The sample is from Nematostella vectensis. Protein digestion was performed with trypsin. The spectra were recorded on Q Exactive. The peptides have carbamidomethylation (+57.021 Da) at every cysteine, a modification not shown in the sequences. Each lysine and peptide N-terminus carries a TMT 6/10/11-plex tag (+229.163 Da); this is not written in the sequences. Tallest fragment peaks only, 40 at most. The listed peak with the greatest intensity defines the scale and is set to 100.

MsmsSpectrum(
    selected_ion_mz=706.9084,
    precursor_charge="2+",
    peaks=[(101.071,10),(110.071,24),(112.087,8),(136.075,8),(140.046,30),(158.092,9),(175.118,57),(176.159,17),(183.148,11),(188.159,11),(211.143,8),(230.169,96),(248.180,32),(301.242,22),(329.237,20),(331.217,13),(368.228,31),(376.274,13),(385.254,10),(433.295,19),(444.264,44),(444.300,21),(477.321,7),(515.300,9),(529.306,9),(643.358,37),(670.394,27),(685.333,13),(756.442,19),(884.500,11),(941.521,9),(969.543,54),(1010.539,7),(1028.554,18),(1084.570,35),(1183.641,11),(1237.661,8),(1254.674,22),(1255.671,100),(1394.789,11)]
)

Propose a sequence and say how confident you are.
1. VDAQLQGSPLR | 99%

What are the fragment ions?
imm. Q	101.071
imm. R-NH3	112.087
y1-NH3	158.092
y1	175.118
internal PL-CO	183.148
internal PL	211.143
tag ion	230.169
a1	301.242
b1	329.237
y3-NH3	368.228
y3	385.254
b2	444.264
b3	515.300
y5	529.306
b4	643.358
b5	756.442
b6	884.500
b7	941.521
y9	969.543
b8-H2O	1010.539
b8	1028.554
y10	1084.570

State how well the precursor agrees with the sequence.
Compared with the calculated m/z (706.9066), the error amounts to +2.6 ppm.

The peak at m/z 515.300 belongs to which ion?
It is b3 at m/z 515.300: the first 3 residues (VDA), charge 1+.

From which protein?
Proteasome assembly chaperone 2 (psmg2, A7SGU6), residues 134 to 144.

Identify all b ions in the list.
b1, b2, b3, b4, b5, b6, b7 and b8.